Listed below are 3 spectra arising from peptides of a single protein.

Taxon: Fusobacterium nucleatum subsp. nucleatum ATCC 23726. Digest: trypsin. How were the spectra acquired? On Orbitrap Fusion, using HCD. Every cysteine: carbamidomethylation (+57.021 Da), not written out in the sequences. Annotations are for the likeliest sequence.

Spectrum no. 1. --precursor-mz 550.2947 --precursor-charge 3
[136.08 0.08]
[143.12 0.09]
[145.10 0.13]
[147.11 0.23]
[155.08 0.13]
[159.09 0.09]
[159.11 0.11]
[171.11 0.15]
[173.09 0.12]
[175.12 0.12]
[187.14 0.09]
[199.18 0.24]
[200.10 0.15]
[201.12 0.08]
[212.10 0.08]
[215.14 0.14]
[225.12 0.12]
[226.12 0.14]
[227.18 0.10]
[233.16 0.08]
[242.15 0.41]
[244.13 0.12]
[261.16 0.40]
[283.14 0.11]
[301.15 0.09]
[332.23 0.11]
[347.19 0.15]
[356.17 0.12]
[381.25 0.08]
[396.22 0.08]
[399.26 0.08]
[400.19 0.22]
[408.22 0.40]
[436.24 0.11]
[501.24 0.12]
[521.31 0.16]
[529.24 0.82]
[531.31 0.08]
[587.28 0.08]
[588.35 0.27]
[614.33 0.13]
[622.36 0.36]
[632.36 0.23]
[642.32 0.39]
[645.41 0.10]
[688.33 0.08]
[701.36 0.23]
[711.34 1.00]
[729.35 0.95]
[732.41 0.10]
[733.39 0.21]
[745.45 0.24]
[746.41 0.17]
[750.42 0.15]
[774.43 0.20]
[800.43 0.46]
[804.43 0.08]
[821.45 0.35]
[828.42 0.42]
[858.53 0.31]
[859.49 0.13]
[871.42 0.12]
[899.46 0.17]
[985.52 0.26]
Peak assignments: 147.11 y1, 261.16 y2, 408.22 y3, 521.31 y4, 622.36 y5, 750.42 y6, 821.45 y7, 400.19 b3, 529.24 b4, 642.32 b5, 729.35 b6, 828.42 b7, 899.46 b8, 244.13 y2-NH3, 732.41 y6-H2O, 733.39 y6-NH3, 804.43 y7-NH3, 711.34 b6-H2O, 356.17 b6-H2O++, 501.24 a4, 614.33 a5, 701.36 a6, 800.43 a7, 143.12 int VA-CO, 171.11 int VA, 187.14 int TL-CO, 200.10 int AQ, 201.12 int LS, 215.14 int TL, 283.14 int AQT-H2O, 301.15 int AQT
Candidate: RNEELSVAQTLFNK
Certainty: confident
Likely interfering peptide: IQILTAIAEK, 2+, precursor 550.34. Ions: 242.15 b2, 347.19 y3, 531.31 y5, 632.36 y6, 745.45 y7, 858.53 y8

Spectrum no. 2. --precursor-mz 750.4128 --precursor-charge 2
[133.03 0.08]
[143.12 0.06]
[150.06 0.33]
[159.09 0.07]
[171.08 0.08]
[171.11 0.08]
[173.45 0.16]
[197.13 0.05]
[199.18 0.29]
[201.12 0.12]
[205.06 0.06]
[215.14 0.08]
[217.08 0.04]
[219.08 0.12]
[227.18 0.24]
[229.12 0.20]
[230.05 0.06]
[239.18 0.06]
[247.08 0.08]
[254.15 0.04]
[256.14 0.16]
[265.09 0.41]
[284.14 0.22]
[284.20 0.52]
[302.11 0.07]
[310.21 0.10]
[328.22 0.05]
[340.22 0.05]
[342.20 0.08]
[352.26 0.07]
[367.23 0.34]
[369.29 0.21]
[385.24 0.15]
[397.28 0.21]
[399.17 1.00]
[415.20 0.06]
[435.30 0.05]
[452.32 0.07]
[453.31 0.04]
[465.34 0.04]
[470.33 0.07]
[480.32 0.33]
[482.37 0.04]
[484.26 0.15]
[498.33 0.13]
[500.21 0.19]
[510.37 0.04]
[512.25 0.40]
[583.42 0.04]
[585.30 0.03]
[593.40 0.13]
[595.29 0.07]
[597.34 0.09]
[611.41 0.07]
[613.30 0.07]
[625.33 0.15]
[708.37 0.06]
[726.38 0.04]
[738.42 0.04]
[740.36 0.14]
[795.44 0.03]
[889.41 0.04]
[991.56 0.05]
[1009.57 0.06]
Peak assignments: 150.06 y1, 265.09 y2, 889.41 y7, 227.18 b2, 284.20 b3, 397.28 b4, 510.37 b5, 611.41 b6, 1009.57 b9, 247.08 y2-H2O, 593.40 b6-H2O, 991.56 b9-H2O, 199.18 a2, 369.29 a4, 482.37 a5, 583.42 a6, 310.21 int ILT-H2O, 328.22 int ILT, 342.20 int DLL, 385.24 int GILT, 399.17 int PWD, 415.20 int WDL, 500.21 int TPWD, 512.25 int PWDL, 625.33 int PWDLL, 740.36 int PWDLLD, 159.09 immonium W
Candidate: ILGILTPWDLLDM
Certainty: confident

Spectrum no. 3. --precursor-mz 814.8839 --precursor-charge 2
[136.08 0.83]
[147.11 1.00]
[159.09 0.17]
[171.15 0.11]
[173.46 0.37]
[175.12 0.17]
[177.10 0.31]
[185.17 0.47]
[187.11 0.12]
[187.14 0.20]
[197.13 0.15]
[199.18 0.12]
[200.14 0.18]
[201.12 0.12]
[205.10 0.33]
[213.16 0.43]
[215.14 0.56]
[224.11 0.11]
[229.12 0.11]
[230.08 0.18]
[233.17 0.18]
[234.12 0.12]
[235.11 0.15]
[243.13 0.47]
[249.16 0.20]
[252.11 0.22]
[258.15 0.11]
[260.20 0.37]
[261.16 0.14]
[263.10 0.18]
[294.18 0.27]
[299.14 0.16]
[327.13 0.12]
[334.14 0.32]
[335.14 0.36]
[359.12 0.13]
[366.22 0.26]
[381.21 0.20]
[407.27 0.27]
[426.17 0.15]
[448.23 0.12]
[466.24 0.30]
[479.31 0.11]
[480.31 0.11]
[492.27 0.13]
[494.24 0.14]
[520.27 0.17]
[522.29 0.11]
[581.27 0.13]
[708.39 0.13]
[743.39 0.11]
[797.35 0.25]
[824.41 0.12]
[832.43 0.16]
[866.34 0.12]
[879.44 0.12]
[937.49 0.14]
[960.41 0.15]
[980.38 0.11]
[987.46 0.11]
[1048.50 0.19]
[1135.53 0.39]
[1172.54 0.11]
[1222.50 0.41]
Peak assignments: 147.11 y1, 260.20 y2, 407.27 y3, 522.29 y4, 832.43 y6, 1048.50 y8, 1135.53 y9, 243.13 b2, 494.24 b4, 581.27 b5, 797.35 b7, 960.41 b8, 1222.50 b10, 215.14 a2, 466.24 a4, 426.17 int YFD, 136.08 immonium Y
Candidate: IENHSSEYFDFIK
Certainty: confident

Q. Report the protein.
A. CBS domain protein (HMPREF0397_0486, D5RBA1).

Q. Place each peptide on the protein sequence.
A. IENHSSEYFDFIK (185-197), RNEELSVAQTLFNK (198-211), ILGILTPWDLLDM (234-246).

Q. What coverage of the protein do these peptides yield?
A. Sequence coverage: 40/246 residues, 16%.